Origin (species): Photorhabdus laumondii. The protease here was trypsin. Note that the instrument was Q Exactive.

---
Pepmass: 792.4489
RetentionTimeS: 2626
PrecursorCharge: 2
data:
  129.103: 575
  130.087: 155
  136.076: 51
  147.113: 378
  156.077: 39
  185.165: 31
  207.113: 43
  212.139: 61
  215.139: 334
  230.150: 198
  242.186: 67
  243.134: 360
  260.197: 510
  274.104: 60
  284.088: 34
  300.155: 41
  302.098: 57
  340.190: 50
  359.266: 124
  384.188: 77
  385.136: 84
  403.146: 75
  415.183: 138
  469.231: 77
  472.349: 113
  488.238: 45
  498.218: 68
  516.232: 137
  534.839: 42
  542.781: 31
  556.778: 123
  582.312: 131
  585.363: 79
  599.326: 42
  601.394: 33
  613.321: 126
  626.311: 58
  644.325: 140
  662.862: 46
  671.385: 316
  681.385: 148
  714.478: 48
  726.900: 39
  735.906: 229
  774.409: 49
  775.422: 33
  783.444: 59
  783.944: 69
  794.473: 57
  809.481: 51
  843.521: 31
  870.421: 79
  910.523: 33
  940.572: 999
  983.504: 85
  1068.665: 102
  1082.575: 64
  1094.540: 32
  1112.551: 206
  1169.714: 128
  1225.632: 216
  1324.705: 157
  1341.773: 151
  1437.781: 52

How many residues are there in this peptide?
14 residues.

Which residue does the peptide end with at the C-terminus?
Lysine, symbol K.

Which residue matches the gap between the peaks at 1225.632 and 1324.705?
That is a gap of 99.073, so it matches valine (V) (residue mass 99.068).

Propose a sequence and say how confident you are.
IEGDTKPELELVLK
Reliability: 99%
Other possibilities: none close

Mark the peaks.
  129.103 y1-H2O
  130.087 y1-NH3
  147.113 y1
  212.139 int. TK-H2O
  215.139 a2
  230.150 int. TK
  242.186 y2-H2O
  243.134 b2
  260.197 y2
  274.104 int. GDT
  284.088 int. EGD-H2O
  300.155 b3
  302.098 int. EGD
  340.190 int. PEL
  359.266 y3
  403.146 int. EGDT
  415.183 b4
  469.231 int. PELE
  472.349 y4
  488.238 a5
  498.218 b5-H2O
  516.232 b5
  534.839 y9²⁺
  556.778 b10²⁺
  582.312 int. PELEL
  585.363 y10²⁺
  601.394 y5
  613.321 b11²⁺
  626.311 b6-H2O
  644.325 b6
  671.385 y12²⁺
  681.385 int. PELELV
  714.478 y6
  726.900 y13-H2O²⁺
  735.906 y13²⁺
  783.444 parent-H2O²⁺
  783.944 parent-H2O²⁺+i
  843.521 y7
  870.421 b8
  940.572 y8
  983.504 b9
  1068.665 y9
  1094.540 b10-H2O
  1112.551 b10
  1169.714 y10
  1225.632 b11
  1324.705 b12
  1341.773 y12
  1437.781 b13

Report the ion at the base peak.
The peak at m/z 940.572 comes from y8, that is, the last 8 residues (PELELVLK), charge 1+.

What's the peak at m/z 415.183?
You are looking at b4 at m/z 415.183, which corresponds to the first 4 residues (IEGD), charge 1+.

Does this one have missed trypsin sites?
No missed sites.

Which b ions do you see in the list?
b2, b3, b4, b5, b6, b8, b9, b10, b11, b12 and b13.